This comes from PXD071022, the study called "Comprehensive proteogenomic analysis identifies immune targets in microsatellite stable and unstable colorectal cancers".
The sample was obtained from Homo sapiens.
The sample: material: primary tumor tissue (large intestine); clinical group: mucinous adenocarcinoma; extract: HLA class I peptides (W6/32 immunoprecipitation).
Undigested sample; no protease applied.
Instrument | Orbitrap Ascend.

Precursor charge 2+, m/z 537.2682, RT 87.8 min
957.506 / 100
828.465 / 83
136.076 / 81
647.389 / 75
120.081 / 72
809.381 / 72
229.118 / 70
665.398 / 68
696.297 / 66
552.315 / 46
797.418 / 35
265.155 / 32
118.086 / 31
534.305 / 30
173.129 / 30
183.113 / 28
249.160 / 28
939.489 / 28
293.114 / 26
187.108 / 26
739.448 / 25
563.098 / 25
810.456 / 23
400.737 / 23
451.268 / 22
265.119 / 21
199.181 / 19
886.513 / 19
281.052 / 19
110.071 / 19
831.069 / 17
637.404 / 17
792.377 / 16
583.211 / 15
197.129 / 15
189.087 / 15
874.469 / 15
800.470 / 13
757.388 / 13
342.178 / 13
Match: HESDNLLFV (secure)
PTMs: none | Chemical formula: C48H72N12O16 | Error: +2.7 ppm | Matched intensity: 22% | Cleavages seen: 4 of 8 | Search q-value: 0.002 | From protein: Anamorsin (CIAPIN1, Q6FI81) | Order taken from the database: H1-N5
Peak annotations:
ion	m/z
imm. H	110.071
y1	118.086
imm. F	120.081
y2	265.155
b5	583.211
b6	696.297
b7	809.381